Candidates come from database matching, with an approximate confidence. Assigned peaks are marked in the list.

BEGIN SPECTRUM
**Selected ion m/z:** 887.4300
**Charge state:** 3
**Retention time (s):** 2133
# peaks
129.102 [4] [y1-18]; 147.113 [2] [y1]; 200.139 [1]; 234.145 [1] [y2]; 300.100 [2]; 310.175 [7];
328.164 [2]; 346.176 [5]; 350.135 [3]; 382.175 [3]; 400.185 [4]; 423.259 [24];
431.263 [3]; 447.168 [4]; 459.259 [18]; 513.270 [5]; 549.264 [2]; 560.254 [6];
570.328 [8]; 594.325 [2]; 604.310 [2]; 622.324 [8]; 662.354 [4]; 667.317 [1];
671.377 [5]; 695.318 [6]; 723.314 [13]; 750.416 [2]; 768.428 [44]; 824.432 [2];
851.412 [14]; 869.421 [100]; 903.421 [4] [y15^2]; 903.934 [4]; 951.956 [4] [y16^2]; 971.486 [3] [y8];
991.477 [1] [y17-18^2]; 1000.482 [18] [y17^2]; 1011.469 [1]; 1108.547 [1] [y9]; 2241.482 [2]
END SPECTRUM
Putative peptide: [+42.0106]-RSFDIPPPPMDEKHPYYNSISK
Probability: 0.90
Error: -2.2 ppm | Share of listed intensity explained: 12% | Bonds covered: 7 of 21 | Source protein: Phosphoglycerate mutase 2 (PGAM2, P15259) | Position in protein: 117-138 | Organism: Homo sapiens | Observed mass: 2659.268 Da | Residues the ladder does not order: R1-I5, P8-K13, P15-I20

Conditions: The specimen is from Homo sapiens. Proteins were digested with trypsin. Fragmentation: HCD.